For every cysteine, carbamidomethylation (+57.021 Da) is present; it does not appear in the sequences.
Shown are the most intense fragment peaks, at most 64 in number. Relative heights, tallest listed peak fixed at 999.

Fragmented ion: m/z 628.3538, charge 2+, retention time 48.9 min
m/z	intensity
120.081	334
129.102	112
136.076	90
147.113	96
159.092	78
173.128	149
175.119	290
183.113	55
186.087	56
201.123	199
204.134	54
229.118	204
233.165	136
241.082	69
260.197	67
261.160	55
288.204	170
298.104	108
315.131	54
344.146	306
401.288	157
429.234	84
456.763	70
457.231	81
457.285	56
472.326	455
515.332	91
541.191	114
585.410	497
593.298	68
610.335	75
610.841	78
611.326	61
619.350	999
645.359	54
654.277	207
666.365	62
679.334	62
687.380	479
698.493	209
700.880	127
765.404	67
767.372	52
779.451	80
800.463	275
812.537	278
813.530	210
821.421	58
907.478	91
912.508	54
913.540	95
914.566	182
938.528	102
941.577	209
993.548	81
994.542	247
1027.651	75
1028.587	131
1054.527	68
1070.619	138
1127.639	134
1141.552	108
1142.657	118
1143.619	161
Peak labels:
175.119 → y1 +R
288.204 → y2 +L
401.288 → y3 +I
472.326 → y4 +A
585.410 → y5 +L
698.493 → y6 +L
812.537 → y7 +N
941.577 → y8 +E
1070.619 → y9 +E
1127.639 → y10 +G
186.087 → b2 +QG
315.131 → b3 +E
298.104 → b3-NH3
541.191 → b5-NH3
654.277 → b6-NH3
619.350 → parent-H2O++
Peptide candidates:
#1 QGEENLLAILR, 99%
Mods: none
Elemental formula: C54H94N16O18
Monoisotopic mass: 1254.6932 Da
Mass error: -0.1 ppm
Share of listed intensity explained: 42%
Cleavages seen: 10 of 10
Neutral mass: 1254.693 Da

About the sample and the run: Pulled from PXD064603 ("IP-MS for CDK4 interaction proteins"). The biological source of the sample is Homo sapiens. Sample conditions: strain: HEK-293T; material: cells; genotype: Flag empty vector; treatment: anti-Flag immunoprecipitation; time: 48 h after transfection; extract: Flag M2-agarose pull-down, SDS-PAGE. Proteolysis: trypsin. Measured on Orbitrap Fusion Lumos (HCD).